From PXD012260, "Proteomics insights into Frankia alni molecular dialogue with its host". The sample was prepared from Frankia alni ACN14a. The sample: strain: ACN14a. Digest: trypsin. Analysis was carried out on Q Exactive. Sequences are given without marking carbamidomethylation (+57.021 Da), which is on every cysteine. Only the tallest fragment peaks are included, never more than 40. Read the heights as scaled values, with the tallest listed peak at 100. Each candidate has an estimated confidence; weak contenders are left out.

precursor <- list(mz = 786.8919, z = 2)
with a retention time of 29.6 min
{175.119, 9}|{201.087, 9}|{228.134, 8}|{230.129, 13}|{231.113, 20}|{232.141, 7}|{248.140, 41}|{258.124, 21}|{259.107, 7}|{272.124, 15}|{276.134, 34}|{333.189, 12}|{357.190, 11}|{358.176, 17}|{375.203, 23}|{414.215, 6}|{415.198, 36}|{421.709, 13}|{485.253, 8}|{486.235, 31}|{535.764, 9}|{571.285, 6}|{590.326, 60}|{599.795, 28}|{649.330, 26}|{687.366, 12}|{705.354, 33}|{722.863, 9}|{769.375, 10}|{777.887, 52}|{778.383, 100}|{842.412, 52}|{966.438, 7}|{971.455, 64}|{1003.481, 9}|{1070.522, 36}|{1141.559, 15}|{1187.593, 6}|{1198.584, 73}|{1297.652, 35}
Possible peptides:
1. QFVGAVEHDGSITGR (prob. 99%)
Modified residues: none; Elemental formula: C67H105N21O23; Monoisotopic mass: 1571.7692 Da; Intensity explained: 90%; Bond coverage: 12 of 14; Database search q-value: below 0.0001; Order not shown by the fragments: G10-I12
Peak assignments: 175.12 y(1), 232.14 y(2), 333.19 y(3), 590.33 y(6), 705.35 y(7), 842.41 y(8), 421.71 y(8)(2+), 971.46 y(9), 486.24 y(9)(2+), 1070.52 y(10), 535.76 y(10)(2+), 1141.56 y(11), 571.29 y(11)(2+), 1198.58 y(12), 599.80 y(12)(2+), 1297.65 y(13), 649.33 y(13)(2+), 722.86 y(14)(2+), 276.13 b(2), 375.20 b(3), 258.12 b(2)-18, 259.11 b(2)-17, 357.19 b(3)-18, 358.18 b(3)-17, 414.22 b(4)-18, 415.20 b(4)-17, 485.25 b(5)-18, 966.44 b(9)-17, 248.14 a(2), 777.89 parent-18(2+), 778.38 parent-17(2+), 228.13 internal-VGA